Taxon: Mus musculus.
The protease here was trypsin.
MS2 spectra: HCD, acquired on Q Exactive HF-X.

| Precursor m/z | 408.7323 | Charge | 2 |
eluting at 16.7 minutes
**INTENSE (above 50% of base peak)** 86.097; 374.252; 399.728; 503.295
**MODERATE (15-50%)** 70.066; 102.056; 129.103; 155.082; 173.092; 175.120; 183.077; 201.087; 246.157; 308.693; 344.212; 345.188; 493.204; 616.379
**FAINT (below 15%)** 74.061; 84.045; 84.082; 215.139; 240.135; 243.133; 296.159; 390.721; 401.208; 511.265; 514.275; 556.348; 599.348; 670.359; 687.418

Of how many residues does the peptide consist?
Peptide length = 7 residues.

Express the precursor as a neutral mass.
The expression (m/z − 1.00728) × 2 evaluates to 815.450 Da.

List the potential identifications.
EALEKAR
Confidence: 0.99

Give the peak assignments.
imm E-H2O = 84.045, imm K-NH3 = 84.082, imm L/I = 86.097, a1 = 102.056, a2 = 173.092, y1 = 175.120, b2-H2O = 183.077, b2 = 201.087, LE-CO internal = 215.139, LE internal = 243.133, y2 = 246.157, b3-H2O = 296.159, y5 2+ = 308.693, y6 2+ = 344.212, y3 = 374.252, prec-H2O 2+ = 399.728, y4 = 503.295, y5-NH3 = 599.348, y5 = 616.379, y6 = 687.418

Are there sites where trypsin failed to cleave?
Missed cleavages: 1; C-terminal to K5.

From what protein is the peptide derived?
Lupus La protein homolog (Ssb, P32067), residues 280 to 286.

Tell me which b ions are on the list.
b2.